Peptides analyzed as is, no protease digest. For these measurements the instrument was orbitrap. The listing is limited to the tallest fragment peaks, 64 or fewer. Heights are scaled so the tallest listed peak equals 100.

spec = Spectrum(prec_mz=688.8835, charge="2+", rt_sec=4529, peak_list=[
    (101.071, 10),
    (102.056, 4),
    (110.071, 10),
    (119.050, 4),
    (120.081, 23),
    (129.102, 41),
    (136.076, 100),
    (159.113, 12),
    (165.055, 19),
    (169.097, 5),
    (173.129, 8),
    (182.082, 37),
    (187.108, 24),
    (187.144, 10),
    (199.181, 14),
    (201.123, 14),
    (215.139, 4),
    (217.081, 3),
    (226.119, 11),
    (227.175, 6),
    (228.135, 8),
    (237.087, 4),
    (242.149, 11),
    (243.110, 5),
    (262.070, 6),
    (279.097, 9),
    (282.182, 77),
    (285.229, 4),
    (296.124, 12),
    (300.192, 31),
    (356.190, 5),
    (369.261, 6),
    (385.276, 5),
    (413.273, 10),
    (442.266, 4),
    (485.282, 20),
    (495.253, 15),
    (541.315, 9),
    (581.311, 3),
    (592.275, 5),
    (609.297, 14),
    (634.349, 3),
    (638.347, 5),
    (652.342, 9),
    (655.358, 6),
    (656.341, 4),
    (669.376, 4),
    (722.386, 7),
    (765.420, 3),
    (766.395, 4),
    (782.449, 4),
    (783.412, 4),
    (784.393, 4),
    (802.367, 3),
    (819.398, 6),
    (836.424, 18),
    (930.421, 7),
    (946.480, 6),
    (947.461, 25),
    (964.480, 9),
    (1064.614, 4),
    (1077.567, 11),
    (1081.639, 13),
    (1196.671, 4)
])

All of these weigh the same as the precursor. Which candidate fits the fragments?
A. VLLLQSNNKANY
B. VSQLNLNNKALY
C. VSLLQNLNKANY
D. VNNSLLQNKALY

C

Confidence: 0.99
Annotation: Imm-Q (101.071), Imm-Y (136.076), a2 (159.113), b2-H2O (169.097), internal-SL-CO (173.129), y1 (182.082), b2 (187.108), internal-LL-CO (199.181), internal-SL (201.123), internal-LL (227.175), internal-NL (228.135), internal-LQ (242.149), internal-QN (243.110), y2-NH3 (279.097), b3-H2O (282.182), y2 (296.124), b3 (300.192), internal-LQN (356.190), b4 (413.273), internal-SLLQ (442.266), y4 (495.253), b10^2+ (541.315), y5-NH3 (592.275), y5 (609.297), b6-NH3 (638.347), y6 (722.386), y7-NH3 (819.398), y7 (836.424), y8-NH3 (947.461), y8 (964.480), b10-NH3 (1064.614), y9 (1077.567), b10 (1081.639)